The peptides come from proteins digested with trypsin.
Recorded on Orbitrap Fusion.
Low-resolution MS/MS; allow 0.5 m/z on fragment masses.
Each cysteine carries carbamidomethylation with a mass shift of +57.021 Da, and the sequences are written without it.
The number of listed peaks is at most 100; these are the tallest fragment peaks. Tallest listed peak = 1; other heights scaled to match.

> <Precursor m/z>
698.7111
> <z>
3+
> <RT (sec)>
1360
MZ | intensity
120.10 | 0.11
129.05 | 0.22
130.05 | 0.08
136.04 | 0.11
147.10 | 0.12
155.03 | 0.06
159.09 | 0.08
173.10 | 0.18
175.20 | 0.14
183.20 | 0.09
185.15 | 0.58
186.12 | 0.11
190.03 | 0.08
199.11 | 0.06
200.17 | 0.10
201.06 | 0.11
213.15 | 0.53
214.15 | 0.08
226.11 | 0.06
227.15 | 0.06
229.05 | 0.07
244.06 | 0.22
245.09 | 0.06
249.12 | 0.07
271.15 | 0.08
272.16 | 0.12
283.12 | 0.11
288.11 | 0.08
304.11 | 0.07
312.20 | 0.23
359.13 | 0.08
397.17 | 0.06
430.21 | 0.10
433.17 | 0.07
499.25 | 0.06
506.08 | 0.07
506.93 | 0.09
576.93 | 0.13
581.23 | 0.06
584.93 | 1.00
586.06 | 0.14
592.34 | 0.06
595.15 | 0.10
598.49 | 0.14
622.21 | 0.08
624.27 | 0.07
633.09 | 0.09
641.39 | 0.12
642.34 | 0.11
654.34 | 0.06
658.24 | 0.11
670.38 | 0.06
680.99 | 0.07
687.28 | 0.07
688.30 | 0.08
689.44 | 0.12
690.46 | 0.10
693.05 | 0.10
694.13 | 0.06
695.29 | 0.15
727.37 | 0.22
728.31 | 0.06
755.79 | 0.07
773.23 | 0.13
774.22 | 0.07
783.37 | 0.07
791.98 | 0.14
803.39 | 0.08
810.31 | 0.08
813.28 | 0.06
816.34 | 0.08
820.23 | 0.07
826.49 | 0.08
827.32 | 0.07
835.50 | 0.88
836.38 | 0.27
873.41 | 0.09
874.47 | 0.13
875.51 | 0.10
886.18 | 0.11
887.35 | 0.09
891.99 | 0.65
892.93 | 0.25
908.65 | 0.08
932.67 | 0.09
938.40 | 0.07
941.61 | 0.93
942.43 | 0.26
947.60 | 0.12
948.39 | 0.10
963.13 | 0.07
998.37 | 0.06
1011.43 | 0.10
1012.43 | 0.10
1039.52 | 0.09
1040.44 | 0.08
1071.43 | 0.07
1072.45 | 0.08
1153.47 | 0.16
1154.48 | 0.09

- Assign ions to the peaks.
  y1+ 175.20
y2+ 288.11
y3+ 359.13
y5+ 624.27
y6+ 695.29
y7+ 810.31
y8+ 938.40
y9+ 1039.52
y10++ 576.93
y14++ 791.98
y15++ 835.50
y16++ 891.99
y17++ 941.61
b2+ 213.15
b3+ 312.20
b8+ 813.28
y2-NH3+ 271.15
a2+ 185.15
a7+ 670.38
b6+ or y11++ 641.39

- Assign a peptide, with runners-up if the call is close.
  VIVISEGDELTKDAQHALR, very high

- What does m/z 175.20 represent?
  That peak, m/z 175.20, is y1+: the last residue (R), charge 1+.

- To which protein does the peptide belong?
  Replication factor C subunit 3 (RfC38, Q7KLW6, Drosophila melanogaster), residues 170 to 188.

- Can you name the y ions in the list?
  y1, y2, y3, y5, y6, y7, y8, y9, y10, y14, y15, y16 and y17.

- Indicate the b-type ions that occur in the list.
  b2, b3 and b8.